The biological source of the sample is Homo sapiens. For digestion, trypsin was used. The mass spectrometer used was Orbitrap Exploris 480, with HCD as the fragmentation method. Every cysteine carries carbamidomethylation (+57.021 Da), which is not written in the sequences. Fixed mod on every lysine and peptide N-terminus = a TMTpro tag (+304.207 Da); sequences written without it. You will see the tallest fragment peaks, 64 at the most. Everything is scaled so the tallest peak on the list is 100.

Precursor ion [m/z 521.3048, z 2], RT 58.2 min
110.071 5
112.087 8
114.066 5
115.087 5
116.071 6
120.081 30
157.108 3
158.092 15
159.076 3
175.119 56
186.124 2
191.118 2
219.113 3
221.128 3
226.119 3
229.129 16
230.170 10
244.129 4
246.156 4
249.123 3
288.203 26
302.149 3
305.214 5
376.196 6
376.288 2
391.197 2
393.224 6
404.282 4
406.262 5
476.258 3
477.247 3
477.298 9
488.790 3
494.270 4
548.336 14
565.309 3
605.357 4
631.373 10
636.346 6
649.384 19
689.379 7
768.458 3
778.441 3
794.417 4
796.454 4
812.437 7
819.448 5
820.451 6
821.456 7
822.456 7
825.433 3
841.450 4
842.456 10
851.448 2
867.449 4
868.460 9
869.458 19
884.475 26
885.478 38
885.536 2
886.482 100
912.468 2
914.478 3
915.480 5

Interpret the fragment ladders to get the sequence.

The neutral mass calculated from the precursor m/z 521.3048 and charge 2+ is 1040.595 Da.

y series, read from the C-terminus, beginning at water plus a proton (19.018):
y1 175.119: +156.101 = R
y2 246.156: +71.037 = A
y3 393.224: +147.068 = F
y4 494.270: +101.046 = T
y5 565.309: +71.039 = A
y6 636.346: +71.037 = A
From the final y ion to the full peptide (MH+): 405.26 = T with the terminal +304.21

The b-ion series, read from the N-terminus, with a start of 1.007 (one proton):
b1 406.262: +405.255 = T with the terminal +304.21
b2 477.298: +71.036 = A
b3 548.336: +71.038 = A
b4 649.384: +101.048 = T
b5 796.454: +147.070 = F
From the final b ion to the full peptide (MH+, water subtracted): 227.14 = possibly A + R, or L/I + N, or Q + V

Spectrum assigned to TAATFAR (calc. 1040.594 Da).

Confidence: confident, 99%
Peak annotations: y_1 175.119, immonium F 120.081, b_4 649.384, y_2-NH3 229.129, y_1-NH3 158.092, b_3 548.336, b_4-H2O 631.373, b_2 477.298, immonium R-NH3 112.087, y_3-NH3 376.196, y_3 393.224, y_6 636.346, intact tag 305.214, b_1 406.262, y_2 246.156, AAT internal 244.129, y_4 494.270, b_5 796.454, y_4-NH3 477.247, y_5 565.309, y_4-H2O 476.258, AAT-H2O internal 226.119, y_1-H2O 157.108, a_5 768.458, b_5-H2O 778.441, AATF internal 391.197